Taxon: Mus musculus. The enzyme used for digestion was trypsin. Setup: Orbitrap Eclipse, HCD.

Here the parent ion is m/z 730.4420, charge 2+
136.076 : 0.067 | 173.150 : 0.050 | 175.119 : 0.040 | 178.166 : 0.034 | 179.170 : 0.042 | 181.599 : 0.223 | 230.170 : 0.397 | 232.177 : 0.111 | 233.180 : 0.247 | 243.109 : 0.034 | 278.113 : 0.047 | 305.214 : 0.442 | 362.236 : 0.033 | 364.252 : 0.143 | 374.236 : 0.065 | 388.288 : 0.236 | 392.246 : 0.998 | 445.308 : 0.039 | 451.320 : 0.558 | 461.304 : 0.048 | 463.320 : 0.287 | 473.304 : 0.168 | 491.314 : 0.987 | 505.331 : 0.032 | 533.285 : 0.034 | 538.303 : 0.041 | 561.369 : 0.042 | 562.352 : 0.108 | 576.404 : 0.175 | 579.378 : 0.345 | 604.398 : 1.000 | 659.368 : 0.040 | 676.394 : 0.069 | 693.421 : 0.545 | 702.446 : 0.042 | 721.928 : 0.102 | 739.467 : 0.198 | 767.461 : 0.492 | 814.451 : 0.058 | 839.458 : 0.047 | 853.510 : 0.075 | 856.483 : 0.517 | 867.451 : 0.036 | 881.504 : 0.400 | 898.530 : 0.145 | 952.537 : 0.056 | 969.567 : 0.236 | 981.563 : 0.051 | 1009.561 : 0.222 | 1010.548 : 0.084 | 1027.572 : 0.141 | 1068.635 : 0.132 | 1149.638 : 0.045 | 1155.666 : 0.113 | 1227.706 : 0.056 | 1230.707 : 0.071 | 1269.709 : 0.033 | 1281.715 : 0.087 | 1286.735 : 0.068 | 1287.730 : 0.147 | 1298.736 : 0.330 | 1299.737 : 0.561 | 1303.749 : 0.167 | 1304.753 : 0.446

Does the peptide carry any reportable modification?
Yes. To report: a TMTpro tag on the N-terminus and a TMTpro tag on K7.

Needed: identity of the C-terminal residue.
That is lysine (K).

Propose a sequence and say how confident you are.
(tmtpro)-SVLYNQK(tmtpro)
Match confidence: secure

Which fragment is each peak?
451.320 [y1 +K(tmtpro)], 579.378 [y2 +Q], 693.421 [y3 +N], 856.483 [y4 +Y], 969.567 [y5 +L], 1068.635 [y6 +V], 392.246 [b1 +(tmtpro)-S], 491.314 [b2 +V], 604.398 [b3 +L], 767.461 [b4 +Y], 881.504 [b5 +N], 1009.561 [b6 +Q], 561.369 [y2-H2O], 562.352 [y2-NH3], 676.394 [y3-NH3], 839.458 [y4-NH3], 952.537 [y5-NH3], 473.304 [b2-H2O], 364.252 [a1], 463.320 [a2], 576.404 [a3], 739.467 [a4], 853.510 [a5], 981.563 [a6], 721.928 [prec-NH3^2], 243.109 [int NQ], 278.113 [int YN], 136.076 [imm. Y], 305.214 [tag ion]

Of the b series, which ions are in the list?
b1, b2, b3, b4, b5 and b6.

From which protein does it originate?
UDP-glucuronosyltransferase 2A3 (Ugt2a3, Q8BWQ1), residues 129 to 135.

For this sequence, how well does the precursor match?
We calculate m/z 730.4419, so the error is +0.2 ppm.

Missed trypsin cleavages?
No site was missed.